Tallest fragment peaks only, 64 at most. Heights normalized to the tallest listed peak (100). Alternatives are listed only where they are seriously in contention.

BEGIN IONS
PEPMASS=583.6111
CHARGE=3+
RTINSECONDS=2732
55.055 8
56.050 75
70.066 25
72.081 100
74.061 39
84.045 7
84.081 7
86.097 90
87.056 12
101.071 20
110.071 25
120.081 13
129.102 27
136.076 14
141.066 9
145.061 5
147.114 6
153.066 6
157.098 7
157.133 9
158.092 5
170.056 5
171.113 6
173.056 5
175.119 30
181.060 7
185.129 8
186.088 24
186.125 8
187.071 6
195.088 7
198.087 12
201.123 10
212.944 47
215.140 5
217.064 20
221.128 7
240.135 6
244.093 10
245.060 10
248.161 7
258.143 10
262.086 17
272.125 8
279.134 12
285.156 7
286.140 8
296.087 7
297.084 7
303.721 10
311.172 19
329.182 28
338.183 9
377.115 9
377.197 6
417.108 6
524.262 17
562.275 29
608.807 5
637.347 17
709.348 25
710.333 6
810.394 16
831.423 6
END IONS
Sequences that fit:
- M[Oxidation]NDGVANVTGHIWYR, near certain, 99%
Modifications: oxidation on M1 | Elemental formula: C76H113N23O23S | Calculated mass: 1747.8100 Da | Cleavages seen: 7 of 14 | Protein: ATPase component (PstB) (FTRO_0013610, A0A3F3GZ30) | Protein positions: 84-98 | Taxon: Fructobacillus tropaeoli | Measured neutral mass: 1747.811 Da | Order not shown by the fragments: M1-N2, G4-T9, G10-H11
Explained peaks: imm V at 72.081; imm T at 74.061; imm L/I at 86.097; imm N at 87.056; imm H at 110.071; imm Y at 136.076; y1-NH3 at 158.092; y1 at 175.119; b2-CH4SO at 198.087; int. VTG-H2O at 240.135; b2-NH3 at 245.060; int. VTG at 258.143; b2 at 262.086; int. DGV at 272.125; int. VAN at 285.156; y2 at 338.183; b3 at 377.115; b4-NH3 at 417.108; y3 at 524.262; parent-CH4SO 3+ at 562.275; y4 at 637.347; y6 at 831.423

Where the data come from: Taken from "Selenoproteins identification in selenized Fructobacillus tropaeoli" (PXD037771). Sampled organism(s): Fructobacillus tropaeoli. Recorded for this sample: strain: CRL 2034; material: cell-free extract; medium: MRSf; time: 24 h growth; extract: size-exclusion chromatography selenium peak fraction, trypsin digest. Protease: trypsin. Recorded with HCD fragmentation (instrument: Q Exactive HF).